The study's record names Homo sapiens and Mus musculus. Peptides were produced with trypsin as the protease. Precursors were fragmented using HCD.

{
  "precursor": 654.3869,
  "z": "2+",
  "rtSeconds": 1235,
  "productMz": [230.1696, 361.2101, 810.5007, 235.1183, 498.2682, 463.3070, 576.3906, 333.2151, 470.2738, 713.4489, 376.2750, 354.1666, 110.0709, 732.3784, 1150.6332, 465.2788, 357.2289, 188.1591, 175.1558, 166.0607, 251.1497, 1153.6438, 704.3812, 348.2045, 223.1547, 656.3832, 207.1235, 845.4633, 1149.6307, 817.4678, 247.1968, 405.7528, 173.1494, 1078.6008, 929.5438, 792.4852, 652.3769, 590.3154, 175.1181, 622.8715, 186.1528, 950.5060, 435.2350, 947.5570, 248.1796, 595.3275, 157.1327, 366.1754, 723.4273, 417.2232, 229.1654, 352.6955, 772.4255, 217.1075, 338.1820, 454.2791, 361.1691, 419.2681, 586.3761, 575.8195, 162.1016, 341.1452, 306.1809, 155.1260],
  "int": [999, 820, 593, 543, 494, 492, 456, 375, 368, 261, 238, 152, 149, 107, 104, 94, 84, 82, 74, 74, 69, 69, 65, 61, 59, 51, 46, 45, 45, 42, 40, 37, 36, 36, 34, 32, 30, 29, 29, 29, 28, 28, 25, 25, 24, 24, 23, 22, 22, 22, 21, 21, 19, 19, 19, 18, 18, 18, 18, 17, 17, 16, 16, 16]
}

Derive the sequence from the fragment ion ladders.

From precursor m/z 654.3869 and charge 2+, the neutral mass comes to 1306.759 Da.

y ladder from the C-terminus, baseline water + proton = 19.018:
y1 376.2750: +357.2572 = K(+229.16)
y2 463.3070: +87.0320 = S
y3 576.3906: +113.0836 = L/I
y4 713.4489: +137.0583 = H
y5 810.5007: +97.0518 = P
y6 947.5570: +137.0563 = H
Mass difference, last y ion to MH+: 360.21 = M with the terminal +229.16

The b series goes from the N-terminus, and its starting value is a proton (1.007):
b1 361.2101: +360.2028 = M with the terminal +229.16
b2 498.2682: +137.0581 = H
b4 732.3784: +234.1102 = a mass that would fit A + Y, or F + S, or H + P
b5 845.4633: +113.0849 = L/I
From: last b ion; to: whole peptide (MH+ - H2O); difference: 444.29 = a mass that would fit K(+229.16) + S

Match = [TMT6plex]-MHPHLSK[TMT6plex], mass (calc.) = 1306.759 Da. Telling L from I takes more than these masses.

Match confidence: 0.99
Ion assignments:
110.0709 H immonium
207.1235 internal HP-CO
223.1547 internal HL-CO
230.1696 cleaved tag
235.1183 internal HP
251.1497 internal HL
333.2151 a(1)
338.1820 internal HLS
348.2045 internal PHL
357.2289 y(4)²⁺
361.2101 b(1)
376.2750 y(1)
405.7528 y(5)²⁺
435.2350 internal PHLS
463.3070 y(2)
465.2788 y(6)-H2O²⁺
470.2738 a(2)
498.2682 b(2)
576.3906 y(3)
704.3812 a(4)
713.4489 y(4)
732.3784 b(4)
792.4852 y(5)-H2O
810.5007 y(5)
817.4678 a(5)
845.4633 b(5)
929.5438 y(6)-H2O
947.5570 y(6)